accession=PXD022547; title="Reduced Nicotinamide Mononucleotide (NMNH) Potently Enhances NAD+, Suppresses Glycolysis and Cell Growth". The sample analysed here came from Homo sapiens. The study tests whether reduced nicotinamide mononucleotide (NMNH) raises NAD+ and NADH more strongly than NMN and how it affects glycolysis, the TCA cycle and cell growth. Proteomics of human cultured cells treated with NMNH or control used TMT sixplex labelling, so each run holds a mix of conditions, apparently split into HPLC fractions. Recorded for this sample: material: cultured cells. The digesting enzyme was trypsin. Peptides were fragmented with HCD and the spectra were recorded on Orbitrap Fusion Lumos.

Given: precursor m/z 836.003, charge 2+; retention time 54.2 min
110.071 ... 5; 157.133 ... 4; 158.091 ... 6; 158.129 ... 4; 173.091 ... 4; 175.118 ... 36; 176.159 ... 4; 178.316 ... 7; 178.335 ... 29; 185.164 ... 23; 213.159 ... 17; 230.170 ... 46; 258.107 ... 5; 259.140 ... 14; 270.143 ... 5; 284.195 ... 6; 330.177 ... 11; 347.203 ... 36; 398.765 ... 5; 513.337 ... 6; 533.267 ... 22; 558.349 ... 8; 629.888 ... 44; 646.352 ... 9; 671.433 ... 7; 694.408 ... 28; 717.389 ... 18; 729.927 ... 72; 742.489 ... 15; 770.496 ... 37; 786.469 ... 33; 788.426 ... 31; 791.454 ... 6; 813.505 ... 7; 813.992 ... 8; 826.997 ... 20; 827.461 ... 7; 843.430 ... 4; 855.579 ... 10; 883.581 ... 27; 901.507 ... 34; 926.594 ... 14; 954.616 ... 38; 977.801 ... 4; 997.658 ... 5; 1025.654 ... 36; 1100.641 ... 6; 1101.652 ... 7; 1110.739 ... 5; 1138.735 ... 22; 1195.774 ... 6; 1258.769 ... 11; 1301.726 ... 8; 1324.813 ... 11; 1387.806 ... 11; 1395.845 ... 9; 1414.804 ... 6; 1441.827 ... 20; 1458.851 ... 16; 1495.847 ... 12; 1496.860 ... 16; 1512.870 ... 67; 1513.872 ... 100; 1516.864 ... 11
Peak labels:
y1-NH3	158.091
internal-AT	173.091
y1	175.118
a2	185.164
b2	213.159
intact tag	230.170
internal-GEA	258.107
y2-NH3	259.140
b3	284.195
y3-NH3	330.177
y3	347.203
b8^2	513.337
y5	533.267
y10^2	629.888
y6	646.352
internal-LAEK[TMT6plex]	671.433
y11^2	694.408
y7	717.389
y12^2	729.927
b5	770.496
y13^2	786.469
y8	788.426
precursor-H2O^2	826.997
b6	883.581
y9	901.507
b7	954.616
a8	997.658
b8	1025.654
a9	1110.739
b9	1138.735
b10	1195.774
y10	1258.769
b11	1324.813
y11	1387.806
b12	1395.845
y12-NH3	1441.827
y12	1458.851
Possible identities:
1. VLAEK[TMT6plex]LAAIGEATR [confident, 99%]
Modifications: a TMT 6/10/11-plex tag on K5 | Calculated mass: 1669.9930 Da | Explained intensity: 67% | Source protein: Plectin (PLEC, Q15149) | Protein positions: 1971-1984 | Organism: Homo sapiens | Neutral mass: 1669.991 Da | Order taken from the database: none